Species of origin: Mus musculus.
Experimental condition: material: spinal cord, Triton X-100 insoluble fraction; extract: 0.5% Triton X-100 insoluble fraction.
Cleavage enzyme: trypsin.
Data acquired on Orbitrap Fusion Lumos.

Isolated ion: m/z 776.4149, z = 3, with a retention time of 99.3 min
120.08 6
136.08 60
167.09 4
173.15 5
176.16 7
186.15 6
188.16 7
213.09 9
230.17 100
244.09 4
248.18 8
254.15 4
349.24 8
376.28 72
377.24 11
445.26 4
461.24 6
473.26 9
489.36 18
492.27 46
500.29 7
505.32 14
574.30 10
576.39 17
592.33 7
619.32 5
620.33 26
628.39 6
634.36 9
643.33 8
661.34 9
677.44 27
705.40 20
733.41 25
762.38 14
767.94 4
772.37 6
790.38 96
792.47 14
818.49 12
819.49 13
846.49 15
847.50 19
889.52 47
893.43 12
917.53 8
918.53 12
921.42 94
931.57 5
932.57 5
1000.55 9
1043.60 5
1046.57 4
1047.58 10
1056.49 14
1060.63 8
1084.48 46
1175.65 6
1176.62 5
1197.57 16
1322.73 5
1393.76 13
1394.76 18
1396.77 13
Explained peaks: 376.28: y1+ +K(+229.16), 489.36: y2+ +I, 576.39: y3+ +S, 677.44: y4+ +T, 792.47: y5+ +D, 889.52: y6+ +P, 445.26: y6++, 473.26: b3+ +(+229.16)-GGE, 574.30: b4+ +T, 661.34: b5+ +S, 790.38: b6+ +E, 921.42: b7+ +M, 1084.48: b8+ +Y, 1197.57: b9+ +L, 1000.55: y7-NH3+, 500.29: y7-H2O++, 643.33: b5-H2O+, 772.37: b6-H2O+, 762.38: a6+, 893.43: a7+, 1056.49: a8+, 213.09: internal PD, 136.08: immonium Y, 230.17: tag ion
Candidate: (+229.16)-GGETSEMYLIQPDTSIK(+229.16)
Probability correct: 99%
Intensity explained: 63%; Bonds covered: 13 of 16; Organism: Mus musculus; Order not shown by the fragments: G1-E3, I10-Q11